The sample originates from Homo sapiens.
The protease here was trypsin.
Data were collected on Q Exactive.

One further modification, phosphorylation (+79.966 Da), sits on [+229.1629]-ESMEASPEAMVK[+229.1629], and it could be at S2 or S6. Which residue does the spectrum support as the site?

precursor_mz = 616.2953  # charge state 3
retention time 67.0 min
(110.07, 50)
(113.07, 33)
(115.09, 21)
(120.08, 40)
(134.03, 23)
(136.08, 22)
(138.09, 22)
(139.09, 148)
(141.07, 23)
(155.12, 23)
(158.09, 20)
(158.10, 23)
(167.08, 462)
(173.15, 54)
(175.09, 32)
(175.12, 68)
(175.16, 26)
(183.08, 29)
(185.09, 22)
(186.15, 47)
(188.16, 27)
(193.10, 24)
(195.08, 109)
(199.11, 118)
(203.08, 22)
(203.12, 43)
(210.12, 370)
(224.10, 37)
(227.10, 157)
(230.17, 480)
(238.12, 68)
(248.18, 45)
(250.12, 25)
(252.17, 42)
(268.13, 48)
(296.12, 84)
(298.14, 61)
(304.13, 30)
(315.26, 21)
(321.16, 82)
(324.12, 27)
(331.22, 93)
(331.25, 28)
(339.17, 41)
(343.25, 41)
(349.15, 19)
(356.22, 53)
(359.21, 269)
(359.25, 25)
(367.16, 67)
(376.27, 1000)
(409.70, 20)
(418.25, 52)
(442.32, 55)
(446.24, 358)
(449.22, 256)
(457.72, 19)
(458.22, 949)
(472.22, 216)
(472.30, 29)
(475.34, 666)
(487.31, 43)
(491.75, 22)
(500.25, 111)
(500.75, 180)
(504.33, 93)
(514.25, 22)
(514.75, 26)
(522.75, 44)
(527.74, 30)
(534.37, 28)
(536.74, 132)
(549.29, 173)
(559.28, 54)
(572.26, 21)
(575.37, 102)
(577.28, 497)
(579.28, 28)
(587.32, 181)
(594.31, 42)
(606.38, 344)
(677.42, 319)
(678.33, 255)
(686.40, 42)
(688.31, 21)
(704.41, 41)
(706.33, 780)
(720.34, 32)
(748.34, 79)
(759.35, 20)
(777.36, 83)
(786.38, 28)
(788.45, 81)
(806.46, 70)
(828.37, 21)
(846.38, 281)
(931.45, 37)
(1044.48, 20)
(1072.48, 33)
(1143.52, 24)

The location is S6: [+229.1629]-ESMEAS[+79.9663]PEAMVK[+229.1629]. The evidence from b(2) at 446.24, b(3) at 577.28 and b(4) at 706.33 fits S6 and not S2.

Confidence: firm
Peak annotations: {"int. AM-CO": 175.09, "int. PE-CO": 199.11, "int. AM": 203.08, "int. PE": 227.10, "tag ion": 230.17, "int. PEA": 298.14, "a(1)": 331.22, "b(1)": 359.21, "y(1)-NH3": 359.25, "y(1)": 376.27, "a(2)": 418.25, "b(2)": 446.24, "y(2)": 475.34, "a(3)": 549.29, "b(3)-H2O": 559.28, "b(3)": 577.28, "y(3)": 606.38, "y(4)": 677.42, "a(4)": 678.33, "b(4)-H2O": 688.31, "b(4)": 706.33, "b(5)-H2O": 759.35, "b(5)": 777.36, "y(5)-H2O": 788.45, "y(5)": 806.46, "b(6)-H3PO4": 846.38, "b(8)-H3PO4": 1072.48, "b(9)-H3PO4": 1143.52}